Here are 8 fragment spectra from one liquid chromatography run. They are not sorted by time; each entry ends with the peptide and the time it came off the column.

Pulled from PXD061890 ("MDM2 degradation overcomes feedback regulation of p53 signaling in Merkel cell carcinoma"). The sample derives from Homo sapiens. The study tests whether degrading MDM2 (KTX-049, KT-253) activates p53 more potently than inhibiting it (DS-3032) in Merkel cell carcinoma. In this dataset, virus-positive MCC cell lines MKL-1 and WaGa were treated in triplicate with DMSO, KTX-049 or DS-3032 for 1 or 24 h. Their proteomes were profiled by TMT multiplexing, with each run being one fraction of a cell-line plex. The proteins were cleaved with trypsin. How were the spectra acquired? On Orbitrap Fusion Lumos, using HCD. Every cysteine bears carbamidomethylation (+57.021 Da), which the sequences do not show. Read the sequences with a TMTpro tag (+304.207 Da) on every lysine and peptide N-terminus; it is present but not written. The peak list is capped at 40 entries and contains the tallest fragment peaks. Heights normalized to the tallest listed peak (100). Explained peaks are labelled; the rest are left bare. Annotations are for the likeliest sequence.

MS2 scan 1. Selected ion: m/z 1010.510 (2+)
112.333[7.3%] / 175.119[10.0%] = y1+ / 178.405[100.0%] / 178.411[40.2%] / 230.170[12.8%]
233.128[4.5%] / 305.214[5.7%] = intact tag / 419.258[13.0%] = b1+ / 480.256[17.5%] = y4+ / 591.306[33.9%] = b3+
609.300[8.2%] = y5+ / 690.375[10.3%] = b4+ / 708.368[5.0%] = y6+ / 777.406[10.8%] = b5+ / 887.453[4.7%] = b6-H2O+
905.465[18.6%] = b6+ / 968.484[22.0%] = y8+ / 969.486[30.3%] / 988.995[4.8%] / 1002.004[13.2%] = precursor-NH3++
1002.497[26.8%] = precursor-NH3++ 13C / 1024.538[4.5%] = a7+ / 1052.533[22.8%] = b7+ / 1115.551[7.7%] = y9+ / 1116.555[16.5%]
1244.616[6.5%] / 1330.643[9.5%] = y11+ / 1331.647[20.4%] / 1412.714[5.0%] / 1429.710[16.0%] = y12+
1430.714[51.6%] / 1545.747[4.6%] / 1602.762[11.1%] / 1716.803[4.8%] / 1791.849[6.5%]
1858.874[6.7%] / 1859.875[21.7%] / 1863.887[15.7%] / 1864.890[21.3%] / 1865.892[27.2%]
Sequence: NGDVSQFPYVEFTGR
How sure: 0.99
Next best: n/a
RT: 47.5 min

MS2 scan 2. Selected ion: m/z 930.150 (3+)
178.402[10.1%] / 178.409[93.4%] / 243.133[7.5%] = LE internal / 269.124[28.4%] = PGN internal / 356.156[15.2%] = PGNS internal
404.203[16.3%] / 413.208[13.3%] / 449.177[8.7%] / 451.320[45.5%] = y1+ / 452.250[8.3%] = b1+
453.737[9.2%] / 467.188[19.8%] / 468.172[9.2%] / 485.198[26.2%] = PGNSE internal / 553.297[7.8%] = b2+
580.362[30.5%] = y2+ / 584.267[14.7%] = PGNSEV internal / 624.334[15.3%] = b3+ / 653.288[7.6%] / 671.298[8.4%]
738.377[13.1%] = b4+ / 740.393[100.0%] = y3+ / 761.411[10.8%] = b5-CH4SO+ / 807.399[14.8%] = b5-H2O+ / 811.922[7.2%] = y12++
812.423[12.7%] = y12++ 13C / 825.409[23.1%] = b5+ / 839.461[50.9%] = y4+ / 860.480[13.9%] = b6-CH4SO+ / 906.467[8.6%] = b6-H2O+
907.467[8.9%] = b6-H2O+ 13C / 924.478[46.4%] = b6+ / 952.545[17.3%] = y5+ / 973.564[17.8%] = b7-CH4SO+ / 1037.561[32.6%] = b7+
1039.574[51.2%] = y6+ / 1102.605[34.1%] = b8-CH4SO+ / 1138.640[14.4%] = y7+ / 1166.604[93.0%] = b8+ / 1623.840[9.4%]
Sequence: M(ox)TANSVLEPGNSEVSLVCEK
How sure: 0.99
Next best: n/a
RT: 44.3 min

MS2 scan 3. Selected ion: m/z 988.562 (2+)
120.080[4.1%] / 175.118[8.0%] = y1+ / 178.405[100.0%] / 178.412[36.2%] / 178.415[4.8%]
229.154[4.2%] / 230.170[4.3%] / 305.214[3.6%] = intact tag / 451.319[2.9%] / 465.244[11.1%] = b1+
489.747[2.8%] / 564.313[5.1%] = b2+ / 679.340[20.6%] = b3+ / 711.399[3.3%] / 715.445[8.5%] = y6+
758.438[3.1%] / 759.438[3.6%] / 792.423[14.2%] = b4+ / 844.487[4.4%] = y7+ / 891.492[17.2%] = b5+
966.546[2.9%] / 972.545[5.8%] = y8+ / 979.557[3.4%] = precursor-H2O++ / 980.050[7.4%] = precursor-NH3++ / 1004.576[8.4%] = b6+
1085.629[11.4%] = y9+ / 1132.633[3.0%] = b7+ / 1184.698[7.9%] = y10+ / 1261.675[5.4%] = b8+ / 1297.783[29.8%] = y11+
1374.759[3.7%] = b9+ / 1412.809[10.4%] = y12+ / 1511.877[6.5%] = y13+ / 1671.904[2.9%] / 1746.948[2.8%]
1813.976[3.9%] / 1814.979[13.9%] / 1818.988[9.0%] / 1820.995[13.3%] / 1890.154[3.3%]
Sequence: CVDLVIQELINTVR
How sure: 0.99
Next best: n/a
RT: 82.9 min

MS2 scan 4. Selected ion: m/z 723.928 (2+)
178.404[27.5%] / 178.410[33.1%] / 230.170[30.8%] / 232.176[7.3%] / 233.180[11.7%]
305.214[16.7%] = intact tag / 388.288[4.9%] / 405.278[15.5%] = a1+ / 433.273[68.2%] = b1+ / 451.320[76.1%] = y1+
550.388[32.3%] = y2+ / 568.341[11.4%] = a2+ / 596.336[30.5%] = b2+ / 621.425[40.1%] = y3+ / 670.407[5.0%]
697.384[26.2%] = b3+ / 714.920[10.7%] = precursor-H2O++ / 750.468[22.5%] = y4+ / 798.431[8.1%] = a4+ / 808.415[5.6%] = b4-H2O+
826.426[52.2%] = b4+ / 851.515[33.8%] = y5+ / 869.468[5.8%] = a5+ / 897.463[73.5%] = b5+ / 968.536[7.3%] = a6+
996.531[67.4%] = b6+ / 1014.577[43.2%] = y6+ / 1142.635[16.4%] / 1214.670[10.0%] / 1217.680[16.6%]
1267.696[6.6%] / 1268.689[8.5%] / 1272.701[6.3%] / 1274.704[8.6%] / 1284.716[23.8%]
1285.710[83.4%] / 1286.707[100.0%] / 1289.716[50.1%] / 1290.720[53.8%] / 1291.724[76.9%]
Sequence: QYTEAVK
How sure: 0.99
Next best: n/a
RT: 11.6 min

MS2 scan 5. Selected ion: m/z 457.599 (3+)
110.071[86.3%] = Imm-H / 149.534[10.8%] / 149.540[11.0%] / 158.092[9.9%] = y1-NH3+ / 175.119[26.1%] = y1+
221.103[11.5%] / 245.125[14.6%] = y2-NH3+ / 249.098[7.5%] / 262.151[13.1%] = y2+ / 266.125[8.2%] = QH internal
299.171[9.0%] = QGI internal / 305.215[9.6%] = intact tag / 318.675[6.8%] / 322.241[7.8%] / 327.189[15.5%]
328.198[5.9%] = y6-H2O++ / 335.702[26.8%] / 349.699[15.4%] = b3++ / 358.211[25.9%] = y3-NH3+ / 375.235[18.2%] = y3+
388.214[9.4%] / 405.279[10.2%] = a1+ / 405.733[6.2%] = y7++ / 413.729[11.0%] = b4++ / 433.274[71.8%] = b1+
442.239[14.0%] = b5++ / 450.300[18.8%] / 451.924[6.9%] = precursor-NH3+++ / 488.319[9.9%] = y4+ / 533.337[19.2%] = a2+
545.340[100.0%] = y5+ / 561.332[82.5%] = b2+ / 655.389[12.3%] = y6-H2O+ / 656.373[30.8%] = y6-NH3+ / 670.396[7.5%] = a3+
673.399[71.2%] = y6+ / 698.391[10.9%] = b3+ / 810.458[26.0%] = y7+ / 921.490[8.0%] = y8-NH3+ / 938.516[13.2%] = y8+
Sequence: QQHQGILSR
How sure: 0.99
Next best: n/a
RT: 7.4 min

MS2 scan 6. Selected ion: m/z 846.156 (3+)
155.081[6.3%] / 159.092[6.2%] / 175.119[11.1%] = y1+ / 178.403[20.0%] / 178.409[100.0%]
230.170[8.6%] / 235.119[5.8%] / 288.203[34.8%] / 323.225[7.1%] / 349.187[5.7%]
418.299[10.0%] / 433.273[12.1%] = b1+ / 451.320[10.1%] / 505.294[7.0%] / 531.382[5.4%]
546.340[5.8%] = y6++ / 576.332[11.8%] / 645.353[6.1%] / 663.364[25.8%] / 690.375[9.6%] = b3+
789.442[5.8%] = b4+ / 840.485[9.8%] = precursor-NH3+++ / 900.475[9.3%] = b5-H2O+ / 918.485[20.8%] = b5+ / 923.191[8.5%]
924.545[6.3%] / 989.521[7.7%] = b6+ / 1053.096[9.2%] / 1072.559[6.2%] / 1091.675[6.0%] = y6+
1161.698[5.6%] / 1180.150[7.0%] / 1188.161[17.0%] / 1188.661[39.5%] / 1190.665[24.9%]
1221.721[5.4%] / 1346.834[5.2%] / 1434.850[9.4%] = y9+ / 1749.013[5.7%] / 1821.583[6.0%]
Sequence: QQEVEAITLELEELKR
How sure: 0.99
Next best: n/a
RT: 82.3 min

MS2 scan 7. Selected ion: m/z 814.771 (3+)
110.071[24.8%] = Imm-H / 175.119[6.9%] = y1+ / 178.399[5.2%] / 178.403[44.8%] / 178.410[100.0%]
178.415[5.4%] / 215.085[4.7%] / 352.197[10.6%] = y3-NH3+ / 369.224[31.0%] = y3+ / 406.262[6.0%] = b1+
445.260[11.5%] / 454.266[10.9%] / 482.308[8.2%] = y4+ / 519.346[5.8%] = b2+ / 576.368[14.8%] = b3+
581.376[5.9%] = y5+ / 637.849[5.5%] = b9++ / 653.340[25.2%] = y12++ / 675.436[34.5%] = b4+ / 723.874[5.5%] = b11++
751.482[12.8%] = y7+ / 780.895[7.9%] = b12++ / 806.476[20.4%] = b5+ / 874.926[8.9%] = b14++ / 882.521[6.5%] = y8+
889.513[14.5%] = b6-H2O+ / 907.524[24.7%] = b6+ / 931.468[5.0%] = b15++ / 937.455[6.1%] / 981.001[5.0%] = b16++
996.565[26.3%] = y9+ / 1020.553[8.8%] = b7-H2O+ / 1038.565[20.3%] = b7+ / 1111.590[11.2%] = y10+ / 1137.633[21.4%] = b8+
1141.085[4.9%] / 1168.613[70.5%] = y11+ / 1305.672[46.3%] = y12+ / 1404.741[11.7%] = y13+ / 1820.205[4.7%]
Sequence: TIGVMTMVHGDNMGLVLPPR
How sure: 0.99
Next best: n/a
RT: 71.2 min

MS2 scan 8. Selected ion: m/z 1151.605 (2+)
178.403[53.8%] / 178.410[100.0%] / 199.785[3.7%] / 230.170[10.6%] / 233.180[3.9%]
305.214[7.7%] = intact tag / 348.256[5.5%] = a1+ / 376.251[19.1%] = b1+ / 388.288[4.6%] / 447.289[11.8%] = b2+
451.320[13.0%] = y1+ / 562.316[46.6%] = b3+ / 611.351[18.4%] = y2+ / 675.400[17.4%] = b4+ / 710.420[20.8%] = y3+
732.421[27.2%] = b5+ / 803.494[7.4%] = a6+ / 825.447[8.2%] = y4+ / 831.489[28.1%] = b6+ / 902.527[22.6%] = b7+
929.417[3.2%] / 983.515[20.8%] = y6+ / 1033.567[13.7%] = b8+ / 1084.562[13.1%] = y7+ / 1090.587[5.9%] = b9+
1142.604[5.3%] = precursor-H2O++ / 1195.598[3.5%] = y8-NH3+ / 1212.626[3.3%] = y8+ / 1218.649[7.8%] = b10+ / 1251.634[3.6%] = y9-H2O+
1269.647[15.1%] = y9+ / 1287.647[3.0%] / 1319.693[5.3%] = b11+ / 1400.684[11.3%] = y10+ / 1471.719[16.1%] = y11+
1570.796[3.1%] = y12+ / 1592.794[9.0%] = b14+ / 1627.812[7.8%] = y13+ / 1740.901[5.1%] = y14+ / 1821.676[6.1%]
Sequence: AADIGVAMGQTGTDVCK
How sure: 0.99
Next best: n/a
RT: 35.6 min